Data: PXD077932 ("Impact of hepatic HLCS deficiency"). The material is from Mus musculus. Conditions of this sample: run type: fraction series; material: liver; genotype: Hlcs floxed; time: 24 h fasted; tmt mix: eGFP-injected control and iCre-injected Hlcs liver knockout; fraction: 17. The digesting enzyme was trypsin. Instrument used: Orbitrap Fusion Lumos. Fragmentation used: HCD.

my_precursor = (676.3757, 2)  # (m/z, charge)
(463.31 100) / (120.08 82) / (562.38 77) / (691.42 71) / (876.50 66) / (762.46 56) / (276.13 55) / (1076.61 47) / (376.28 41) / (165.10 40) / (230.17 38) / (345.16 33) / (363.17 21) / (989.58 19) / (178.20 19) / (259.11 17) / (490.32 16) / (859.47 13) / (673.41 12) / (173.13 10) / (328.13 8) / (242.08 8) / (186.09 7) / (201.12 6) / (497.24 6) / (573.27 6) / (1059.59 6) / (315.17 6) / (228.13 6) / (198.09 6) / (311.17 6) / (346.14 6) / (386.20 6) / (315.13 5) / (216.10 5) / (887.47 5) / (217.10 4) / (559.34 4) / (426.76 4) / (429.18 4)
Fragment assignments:
- imm(F), 120.08
- SL-CO internal, 173.13
- NA internal, 186.09
- QS-H2O internal, 198.09
- SL internal, 201.12
- QS internal, 216.10
- LN internal, 228.13
- tag ion, 230.17
- b2-NH3, 259.11
- b2, 276.13
- NAE internal, 315.13
- SLN internal, 315.17
- b3-H2O, 345.16
- b3-NH3, 346.14
- b3, 363.17
- y1, 376.28
- SLNA internal, 386.20
- y2, 463.31
- y3, 562.38
- b5-NH3, 573.27
- y4-H2O, 673.41
- y4, 691.42
- y5, 762.46
- y6-NH3, 859.47
- y6, 876.50
- y7, 989.58
- y8-NH3, 1059.59
- y8, 1076.61
Interpretation: FQSLNAEVSK[TMT6plex] (0.99)
Formula: C57[13C]4H99N14[15N]O19
Calculated monoisotopic mass: 1350.7346 Da
Mass error: +1.6 ppm
Bond coverage: 8 of 9
From protein: Leukocyte elastase inhibitor A (Serpinb1a, Q9D154)
Measured neutral mass: 1350.737 Da
Order taken from the database: F1-Q2